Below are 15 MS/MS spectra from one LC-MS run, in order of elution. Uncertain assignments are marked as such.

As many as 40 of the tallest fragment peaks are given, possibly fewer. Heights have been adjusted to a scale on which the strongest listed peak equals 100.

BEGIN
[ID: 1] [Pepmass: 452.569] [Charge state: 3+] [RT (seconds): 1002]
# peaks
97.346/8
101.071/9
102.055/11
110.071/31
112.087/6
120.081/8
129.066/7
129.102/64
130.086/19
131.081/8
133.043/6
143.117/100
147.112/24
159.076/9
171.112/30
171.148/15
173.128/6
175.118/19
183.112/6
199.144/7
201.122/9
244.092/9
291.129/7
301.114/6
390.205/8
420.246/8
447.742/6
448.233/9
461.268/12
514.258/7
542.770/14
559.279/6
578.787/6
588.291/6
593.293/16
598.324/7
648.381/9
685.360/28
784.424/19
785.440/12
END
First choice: AVTGN[+0.9840]QVSHSNIK
Match confidence: very likely
Close rivals: AVTGNQ[+0.9840]VSHSNIK (long shot)
Chemical formula: C56H94N18O21
Cleavages seen: 8 of 12
Annotation, assuming the first:
- imm. Q, 101.071
- imm. H, 110.071
- y1-H2O, 129.102
- y1-NH3, 130.086
- int(TG-CO), 131.081
- a2, 143.117
- y1, 147.112
- int(TG), 159.076
- b2, 171.112
- int(VT-CO), 173.128
- int(VT-H2O), 183.112
- int(VT), 201.122
- int(N[+0.9840]Q), 244.092
- int(GN[+0.9840]Q), 301.114
- y8-H2O++, 447.742
- y8-NH3++, 448.233
- y4, 461.268
- y9++, 514.258
- y10++, 542.770
- y11++, 593.293
- y5, 598.324
- y6, 685.360
- y7, 784.424

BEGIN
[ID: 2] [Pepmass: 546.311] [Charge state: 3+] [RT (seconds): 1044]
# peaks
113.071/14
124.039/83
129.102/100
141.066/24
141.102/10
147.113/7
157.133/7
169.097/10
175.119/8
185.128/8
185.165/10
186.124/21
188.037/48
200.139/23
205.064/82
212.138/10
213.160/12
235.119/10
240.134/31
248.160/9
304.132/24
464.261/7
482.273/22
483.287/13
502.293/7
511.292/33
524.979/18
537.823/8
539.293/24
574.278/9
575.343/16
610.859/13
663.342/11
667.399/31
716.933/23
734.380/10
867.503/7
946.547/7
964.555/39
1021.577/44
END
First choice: GM[+15.9949]VLAKPGSIK[+57.0215]PHTK
Match confidence: long shot
Close rivals: GM[+15.9949]VLAK[+57.0215]PGSIKPHTK (long shot); GM[+15.9949]VLAKPGSIKPH[+57.0215]TK (long shot)
Annotation, assuming the first:
- y1-H2O, 129.102
- b2-CH4SO, 141.066
- y1, 147.113
- b2, 205.064
- b3-CH4SO, 240.134
- y2, 248.160
- b3, 304.132
- y4-H2O, 464.261
- y4, 482.273
- y9-H2O++, 502.293
- y9++, 511.292
- prec-CH4SO+++, 524.979
- y10++, 575.343
- y11++, 610.859
- y13++, 716.933
- y7, 867.503
- y9, 1021.577

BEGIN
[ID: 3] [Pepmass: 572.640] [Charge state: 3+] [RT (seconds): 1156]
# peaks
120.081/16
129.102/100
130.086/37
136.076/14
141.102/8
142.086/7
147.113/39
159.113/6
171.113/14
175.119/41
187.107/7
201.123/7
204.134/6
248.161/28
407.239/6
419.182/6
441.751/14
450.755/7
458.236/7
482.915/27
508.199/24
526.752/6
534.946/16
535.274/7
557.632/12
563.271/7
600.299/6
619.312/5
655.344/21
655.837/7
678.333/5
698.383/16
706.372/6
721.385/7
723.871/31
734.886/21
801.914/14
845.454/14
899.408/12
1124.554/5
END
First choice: LGVHK[+57.0215]EVAERYETK
Match confidence: likely
Close rivals: none found
Annotation:
- y1-H2O, 129.102
- y1-NH3, 130.086
- imm. Y, 136.076
- y1, 147.113
- b2, 171.113
- y2, 248.161
- b4, 407.239
- y11+++, 482.915
- y13+++, 534.946
- y10++, 655.344
- y11++, 723.871
- b12++, 734.886
- y13++, 801.914
- y9, 1124.554

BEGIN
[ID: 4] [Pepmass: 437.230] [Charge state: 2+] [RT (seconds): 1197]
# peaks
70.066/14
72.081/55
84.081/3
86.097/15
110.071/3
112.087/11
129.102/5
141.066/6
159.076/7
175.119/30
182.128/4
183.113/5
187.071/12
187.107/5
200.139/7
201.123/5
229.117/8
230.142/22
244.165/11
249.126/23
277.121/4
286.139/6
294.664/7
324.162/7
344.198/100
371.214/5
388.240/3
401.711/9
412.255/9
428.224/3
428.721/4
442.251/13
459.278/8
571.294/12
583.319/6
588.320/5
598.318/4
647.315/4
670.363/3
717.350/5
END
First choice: ADVEAGRR
Match confidence: near certain
Close rivals: none found
Chemical formula: C34H60N14O13
Cleavages seen: 6 of 7
Annotation:
- imm. V, 72.081
- imm. R-NH3, 112.087
- a2, 159.076
- y1, 175.119
- b2, 187.071
- int(VE-CO), 201.123
- int(VE), 229.117
- y4++, 230.142
- b3, 286.139
- y5++, 294.664
- y6++, 344.198
- y3-NH3, 371.214
- y3, 388.240
- y7++, 401.711
- prec-H2O++, 428.224
- prec-NH3++, 428.721
- y4-NH3, 442.251
- y4, 459.278
- y5-NH3, 571.294
- y5, 588.320
- y6-NH3, 670.363

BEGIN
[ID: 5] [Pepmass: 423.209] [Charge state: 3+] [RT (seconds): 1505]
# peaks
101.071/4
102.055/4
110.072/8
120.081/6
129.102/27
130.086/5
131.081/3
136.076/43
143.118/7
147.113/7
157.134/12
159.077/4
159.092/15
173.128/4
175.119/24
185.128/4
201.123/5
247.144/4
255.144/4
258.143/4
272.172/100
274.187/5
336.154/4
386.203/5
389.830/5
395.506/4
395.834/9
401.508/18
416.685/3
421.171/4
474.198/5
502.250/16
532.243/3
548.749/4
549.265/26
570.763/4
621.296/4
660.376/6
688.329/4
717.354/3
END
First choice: KQEYPAYDPR with an M+1 precursor
Match confidence: near certain
Close rivals: none found
Chemical formula: C57H83N15O18
Cleavages seen: 6 of 9
Annotation:
- imm. Q, 101.071
- imm. E, 102.055
- b2-H2O++, 120.081
- imm. Y, 136.076
- y1, 175.119
- y2-NH3, 255.144
- y2, 272.172
- b3, 386.203
- int(QEY), 421.171
- b4-NH3, 532.243
- b4, 549.265
- y5, 621.296
- b6, 717.354

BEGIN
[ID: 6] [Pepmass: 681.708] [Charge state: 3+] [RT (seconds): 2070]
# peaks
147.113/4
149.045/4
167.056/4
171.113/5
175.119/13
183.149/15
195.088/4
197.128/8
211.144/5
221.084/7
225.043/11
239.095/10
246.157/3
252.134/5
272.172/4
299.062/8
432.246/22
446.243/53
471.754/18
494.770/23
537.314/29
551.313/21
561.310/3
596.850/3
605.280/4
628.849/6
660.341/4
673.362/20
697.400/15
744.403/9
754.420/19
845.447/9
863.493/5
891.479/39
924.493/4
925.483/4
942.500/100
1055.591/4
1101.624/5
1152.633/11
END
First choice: LRQLAN[+0.9840]GHPLPTAPSQVSR
Match confidence: very likely
Close rivals: none found
Chemical formula: C88H147N29O27
Cleavages seen: 9 of 18
Annotation:
- y1, 175.119
- int(PL-CO), 183.149
- int(GH), 195.088
- int(PL), 211.144
- b8++, 446.243
- y9++, 471.754
- b9++, 494.770
- b10++, 551.313
- y6, 673.362
- b6, 697.400
- y7, 744.403
- b7, 754.420
- y8, 845.447
- b8, 891.479
- y9-H2O, 924.493
- y9, 942.500
- y10, 1055.591
- b10, 1101.624
- y11, 1152.633

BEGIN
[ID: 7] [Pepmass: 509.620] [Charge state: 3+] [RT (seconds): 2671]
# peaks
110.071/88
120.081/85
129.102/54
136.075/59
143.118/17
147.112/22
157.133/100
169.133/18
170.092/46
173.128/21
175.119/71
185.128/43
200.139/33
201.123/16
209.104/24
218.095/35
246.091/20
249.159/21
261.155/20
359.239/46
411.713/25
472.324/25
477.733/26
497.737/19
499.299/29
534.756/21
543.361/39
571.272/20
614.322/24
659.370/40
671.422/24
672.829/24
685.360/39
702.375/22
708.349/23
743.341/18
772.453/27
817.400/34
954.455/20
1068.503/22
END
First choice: VGQH[+57.0215]YTIQAIAIR
Match confidence: likely
Close rivals: none found
Annotation:
- imm. H, 110.071
- a2, 129.102
- imm. Y, 136.075
- y1, 175.119
- y3, 359.239
- y4, 472.324
- y5, 543.361
- y6, 671.422
- b6, 743.341

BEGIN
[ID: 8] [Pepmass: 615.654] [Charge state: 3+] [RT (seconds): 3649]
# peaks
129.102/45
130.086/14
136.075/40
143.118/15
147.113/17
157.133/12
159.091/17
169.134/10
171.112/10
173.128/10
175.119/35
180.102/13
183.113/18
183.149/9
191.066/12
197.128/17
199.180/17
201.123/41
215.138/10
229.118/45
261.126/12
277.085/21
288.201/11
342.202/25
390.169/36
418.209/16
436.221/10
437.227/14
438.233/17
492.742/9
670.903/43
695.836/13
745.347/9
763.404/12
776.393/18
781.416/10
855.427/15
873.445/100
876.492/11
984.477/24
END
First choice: LDLLM[+15.9949]EIQPPKDW[+15.9949]SK
Match confidence: likely
Close rivals: none found
Annotation:
- y1-H2O, 129.102
- y1-NH3, 130.086
- y1, 147.113
- imm. W, 159.091
- a2, 201.123
- b2, 229.118
- int(LM[+15.9949]), 261.126
- int(M[+15.9949]E), 277.085
- b3, 342.202
- int(LM[+15.9949]E), 390.169
- y3-H2O, 418.209
- y3, 436.221
- y7++, 437.227
- int(PPKD), 438.233
- y8-NH3++, 492.742
- y11++, 695.836
- y6, 776.393
- y7-H2O, 855.427
- y7, 873.445
- y8-NH3, 984.477

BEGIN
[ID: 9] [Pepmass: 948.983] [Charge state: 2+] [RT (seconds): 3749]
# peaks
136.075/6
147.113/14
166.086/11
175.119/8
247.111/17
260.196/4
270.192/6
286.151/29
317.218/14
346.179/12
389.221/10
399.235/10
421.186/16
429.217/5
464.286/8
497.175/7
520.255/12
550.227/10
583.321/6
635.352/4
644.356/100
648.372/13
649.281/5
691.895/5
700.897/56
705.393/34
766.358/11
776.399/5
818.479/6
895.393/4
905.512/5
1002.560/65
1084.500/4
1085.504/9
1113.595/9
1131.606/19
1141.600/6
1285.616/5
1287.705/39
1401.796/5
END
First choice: VM[+15.9949]VC[+47.9847]LREPSLGPSFGIK
Match confidence: very likely
Close rivals: none found
Chemical formula: C82H137N21O26S2
Cleavages seen: 14 of 16
Annotation:
- y1, 147.113
- b2, 247.111
- y2, 260.196
- int(LR), 270.192
- int(RE), 286.151
- y3, 317.218
- b3, 346.179
- int(LRE), 399.235
- int(C[+47.9847]LR), 421.186
- y4, 464.286
- b4, 497.175
- int(VC[+47.9847]LR), 520.255
- int(C[+47.9847]LRE), 550.227
- y12-H2O++, 635.352
- y12++, 644.356
- y6, 648.372
- y13-H2O++, 691.895
- y13++, 700.897
- y7, 705.393
- b6, 766.358
- y14++, 776.399
- y8, 818.479
- b7, 895.393
- y9, 905.512
- y10, 1002.560
- y11-H2O, 1113.595
- y11, 1131.606
- y12, 1287.705

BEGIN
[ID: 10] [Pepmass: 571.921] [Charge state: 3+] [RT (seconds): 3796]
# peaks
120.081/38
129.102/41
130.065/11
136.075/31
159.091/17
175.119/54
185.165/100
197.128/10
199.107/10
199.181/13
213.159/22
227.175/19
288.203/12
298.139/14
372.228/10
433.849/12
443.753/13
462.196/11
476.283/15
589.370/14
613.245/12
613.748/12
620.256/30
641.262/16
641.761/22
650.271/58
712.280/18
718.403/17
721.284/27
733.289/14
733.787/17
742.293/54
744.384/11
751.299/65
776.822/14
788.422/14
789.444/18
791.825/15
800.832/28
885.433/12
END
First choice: IVSDGNGMNAWVAWR and a calcium ion in place of two protons (+37.947 Da), position not fixed by the fragments
Match confidence: toss-up
Close rivals: none found
Annotation:
- imm. W, 159.091
- y1, 175.119
- a2, 185.165
- b2, 213.159
- y13-H2O++, 742.293
- y13++, 751.299
- y6, 788.422
- y14-H2O++, 791.825
- y14++, 800.832
- y7-NH3, 885.433

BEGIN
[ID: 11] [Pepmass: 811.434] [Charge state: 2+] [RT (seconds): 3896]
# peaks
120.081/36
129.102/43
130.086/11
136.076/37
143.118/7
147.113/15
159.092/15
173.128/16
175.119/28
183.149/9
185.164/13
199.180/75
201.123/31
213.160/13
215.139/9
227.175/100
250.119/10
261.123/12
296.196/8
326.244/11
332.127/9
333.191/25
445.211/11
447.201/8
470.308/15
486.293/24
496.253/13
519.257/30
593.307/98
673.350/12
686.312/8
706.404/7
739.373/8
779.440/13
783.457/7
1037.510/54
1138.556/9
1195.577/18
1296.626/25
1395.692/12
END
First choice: ILVTGTPM[+31.9898]ALPYWK
Match confidence: very likely
Close rivals: none found
Chemical formula: C77H120N16O20S
Cleavages seen: 9 of 13
Annotation:
- y1-H2O, 129.102
- y1-NH3, 130.086
- imm. Y, 136.076
- y1, 147.113
- imm. W, 159.092
- int(VT-CO), 173.128
- int(LV-CO), 185.164
- a2, 199.180
- int(VT), 201.123
- int(LV), 213.160
- b2, 227.175
- int(PY), 261.123
- b3, 326.244
- int(PM[+31.9898]A), 332.127
- y2, 333.191
- int(PM[+31.9898]AL), 445.211
- int(PYW), 447.201
- y3, 496.253
- y8++, 519.257
- y4, 593.307
- y8, 1037.510
- y9, 1138.556
- y10, 1195.577
- y11, 1296.626
- y12, 1395.692

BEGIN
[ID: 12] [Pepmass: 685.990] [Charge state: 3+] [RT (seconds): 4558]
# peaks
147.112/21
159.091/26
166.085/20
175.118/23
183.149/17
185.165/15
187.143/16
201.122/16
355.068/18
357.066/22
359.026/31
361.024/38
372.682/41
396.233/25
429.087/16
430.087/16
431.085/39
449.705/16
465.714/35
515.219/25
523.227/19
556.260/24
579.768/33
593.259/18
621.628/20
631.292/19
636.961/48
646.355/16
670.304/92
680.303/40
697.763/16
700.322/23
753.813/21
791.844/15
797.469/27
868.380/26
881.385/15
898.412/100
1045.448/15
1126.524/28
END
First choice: RPAAC[+57.0215]NIDIDADGVITGLF with a calcium ion in place of two protons (+37.947 Da) (unlocalised)
Match confidence: toss-up
Close rivals: none found
Annotation:
- y1, 166.085
- b4, 396.233
- b8++, 449.705
- b5, 556.260
- b6, 670.304
- prec-NH3+++, 680.303
- b14++, 753.813
- b8-NH3, 881.385
- b8, 898.412
- y10, 1045.448
- b10, 1126.524

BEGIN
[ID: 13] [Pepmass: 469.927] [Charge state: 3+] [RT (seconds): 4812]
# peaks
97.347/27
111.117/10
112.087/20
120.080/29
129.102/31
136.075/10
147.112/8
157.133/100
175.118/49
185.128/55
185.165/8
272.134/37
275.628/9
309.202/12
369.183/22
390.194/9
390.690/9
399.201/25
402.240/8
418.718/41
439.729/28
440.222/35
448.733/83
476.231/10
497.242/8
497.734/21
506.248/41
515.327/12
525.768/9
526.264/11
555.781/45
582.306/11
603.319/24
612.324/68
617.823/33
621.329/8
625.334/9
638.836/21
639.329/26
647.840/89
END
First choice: no confident match

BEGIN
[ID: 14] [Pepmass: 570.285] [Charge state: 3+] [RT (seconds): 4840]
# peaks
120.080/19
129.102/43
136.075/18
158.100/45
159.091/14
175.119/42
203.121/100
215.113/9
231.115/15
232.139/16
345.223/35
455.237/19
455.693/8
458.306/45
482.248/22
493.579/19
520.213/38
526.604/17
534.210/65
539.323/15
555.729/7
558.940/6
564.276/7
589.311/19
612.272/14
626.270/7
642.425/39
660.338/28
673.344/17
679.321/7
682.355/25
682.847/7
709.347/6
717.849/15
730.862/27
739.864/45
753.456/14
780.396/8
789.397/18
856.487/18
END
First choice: MVDWTIPGEAIILGR + a calcium ion in place of two protons (+37.947 Da) (site open)
Match confidence: very likely
Close rivals: none found
Annotation:
- imm. W, 159.091
- y1, 175.119
- a2, 203.121
- y2-NH3, 215.113
- b2, 231.115
- y2, 232.139
- y3, 345.223
- y12+++, 455.237
- y4, 458.306
- y9++, 482.248
- y13+++, 493.579
- y14+++, 526.604
- prec-H2O+++, 564.276
- y11++, 589.311
- y6, 642.425
- y12-H2O++, 673.344
- y12++, 682.355
- y13-H2O++, 730.862
- y13++, 739.864
- y14-H2O++, 780.396
- y14++, 789.397

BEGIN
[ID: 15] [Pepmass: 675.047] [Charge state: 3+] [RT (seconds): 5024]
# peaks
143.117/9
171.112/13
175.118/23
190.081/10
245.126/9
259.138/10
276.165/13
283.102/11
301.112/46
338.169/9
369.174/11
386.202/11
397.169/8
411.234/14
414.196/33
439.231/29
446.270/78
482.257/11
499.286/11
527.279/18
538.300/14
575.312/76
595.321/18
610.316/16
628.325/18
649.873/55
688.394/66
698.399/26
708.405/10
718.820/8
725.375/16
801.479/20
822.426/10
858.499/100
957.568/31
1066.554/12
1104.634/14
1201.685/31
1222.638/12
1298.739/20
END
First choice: N[+0.9840]GQLITPPPFVGLLEGITR
Match confidence: very likely
Close rivals: none found
Chemical formula: C93H151N23O27
Cleavages seen: 15 of 18
Annotation:
- int(GL-CO), 143.117
- int(GL), 171.112
- y1, 175.118
- int(PF), 245.126
- y2-NH3, 259.138
- y2, 276.165
- b3-H2O, 283.102
- b3, 301.112
- a4, 386.202
- b4-NH3, 397.169
- b4, 414.196
- int(PPPF), 439.231
- y4, 446.270
- a5, 499.286
- b5, 527.279
- int(PPPFV), 538.300
- y5, 575.312
- int(PPPFVG), 595.321
- b6-H2O, 610.316
- b6, 628.325
- y12++, 649.873
- y6, 688.394
- y13++, 698.399
- b7, 725.375
- y7, 801.479
- b8, 822.426
- y8, 858.499
- y9, 957.568
- b10, 1066.554
- y10, 1104.634
- y11, 1201.685
- b12, 1222.638
- y12, 1298.739

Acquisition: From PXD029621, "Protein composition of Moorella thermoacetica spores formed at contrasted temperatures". Sample: Moorella thermoacetica ATCC 39073. The study asks how sporulation temperature affects the structure and protein composition of Moorella thermoacetica spores. Spores were produced at the optimal (55 °C) or low-limit (45 °C) temperature, and total spore protein extracts were compared by label-free shotgun proteomics on three biological replicates per temperature. Conditions of this sample: strain: ATCC 39073; material: spores; treatment: sporulation at 55 °C; medium: meat liver agar; extract: total spore protein extract. Proteins were subjected to digestion with trypsin. Mass spectrometer Exactive Plus, fragmentation HCD.